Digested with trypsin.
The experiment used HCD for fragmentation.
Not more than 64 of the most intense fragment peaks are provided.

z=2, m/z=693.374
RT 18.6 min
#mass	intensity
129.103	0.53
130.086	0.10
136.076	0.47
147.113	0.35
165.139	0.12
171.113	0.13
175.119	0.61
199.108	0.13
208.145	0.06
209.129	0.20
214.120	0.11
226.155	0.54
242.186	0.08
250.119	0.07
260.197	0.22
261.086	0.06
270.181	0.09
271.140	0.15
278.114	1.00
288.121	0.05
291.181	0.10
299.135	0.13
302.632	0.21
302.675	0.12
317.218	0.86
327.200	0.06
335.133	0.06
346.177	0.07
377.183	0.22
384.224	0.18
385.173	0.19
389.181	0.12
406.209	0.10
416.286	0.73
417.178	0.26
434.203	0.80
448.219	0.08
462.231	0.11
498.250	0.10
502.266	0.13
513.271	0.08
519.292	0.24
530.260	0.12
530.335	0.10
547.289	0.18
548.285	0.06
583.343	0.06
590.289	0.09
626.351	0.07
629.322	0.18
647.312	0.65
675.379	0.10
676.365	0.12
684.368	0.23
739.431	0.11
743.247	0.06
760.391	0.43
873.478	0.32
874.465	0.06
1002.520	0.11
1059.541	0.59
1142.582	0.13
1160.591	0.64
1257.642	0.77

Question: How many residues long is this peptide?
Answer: A total of 13 residues.

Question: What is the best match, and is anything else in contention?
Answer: KPTGELLGQTADR
ID confidence: confident

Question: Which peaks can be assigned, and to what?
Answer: y1 (175.119), y4 (462.231), y5 (590.289), y6 (647.312), y7 (760.391), y8 (873.478), y9 (1002.520), y10 (1059.541), y11 (1160.591), y12 (1257.642), y12++ (629.322), b2 (226.155), b3 (327.200), b4 (384.224), b5 (513.271), b6 (626.351), b7 (739.431), y11-H2O (1142.582), b2-H2O (208.145), b2-NH3 (209.129), parent-H2O++ (684.368), internal LG (171.113), internal PT (199.108), internal TGE (288.121), internal PTGE (385.173)

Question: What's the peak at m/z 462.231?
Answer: The signal at m/z 462.231 corresponds to y4, namely the last 4 residues (TADR), charge 1+.

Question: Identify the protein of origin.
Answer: Sj ts4 protein (EmuJ_000393000, A0A068XWY5), residues 105 to 117.